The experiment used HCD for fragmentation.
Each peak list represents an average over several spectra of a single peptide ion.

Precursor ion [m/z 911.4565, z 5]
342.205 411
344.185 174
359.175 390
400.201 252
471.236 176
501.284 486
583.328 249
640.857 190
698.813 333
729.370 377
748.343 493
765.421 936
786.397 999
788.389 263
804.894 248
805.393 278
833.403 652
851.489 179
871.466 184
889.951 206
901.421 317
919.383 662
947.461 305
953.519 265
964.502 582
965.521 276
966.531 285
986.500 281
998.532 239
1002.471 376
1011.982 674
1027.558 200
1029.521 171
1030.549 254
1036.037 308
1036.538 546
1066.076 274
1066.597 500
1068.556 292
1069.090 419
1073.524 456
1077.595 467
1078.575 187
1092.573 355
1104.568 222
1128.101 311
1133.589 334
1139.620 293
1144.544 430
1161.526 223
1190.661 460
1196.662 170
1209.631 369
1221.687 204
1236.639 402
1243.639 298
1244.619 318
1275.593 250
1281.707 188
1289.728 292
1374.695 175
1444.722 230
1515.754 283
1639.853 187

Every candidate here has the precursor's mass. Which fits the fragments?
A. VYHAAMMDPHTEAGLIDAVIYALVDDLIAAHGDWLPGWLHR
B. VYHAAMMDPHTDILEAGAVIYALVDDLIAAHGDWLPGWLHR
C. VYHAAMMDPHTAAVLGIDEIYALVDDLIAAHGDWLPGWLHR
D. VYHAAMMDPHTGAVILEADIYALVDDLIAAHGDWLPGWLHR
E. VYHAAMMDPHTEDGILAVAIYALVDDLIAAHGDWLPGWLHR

Pick C, VYHAAMMDPHTAAVLGIDEIYALVDDLIAAHGDWLPGWLHR.

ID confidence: 0.99
Ions assigned:
- y6, 765.421
- y10, 1236.639
- y12, 1444.722
- y13, 1515.754
- y15 2+, 871.466
- y17 2+, 986.500
- y18 2+, 1036.037
- y19 2+, 1092.573
- y20 2+, 1128.101
- y21 2+, 1209.631
- b3, 400.201
- b4, 471.236
- b8, 919.383
- b13 2+, 698.813
- b14 2+, 748.343
- b15 2+, 804.894
- b16 2+, 833.403
- b17 2+, 889.951
- b18 2+, 947.461
- b19 2+, 1011.982
- DLI internal, 342.205
- b15 2+ isotope, 805.393
- y18 2+ isotope, 1036.538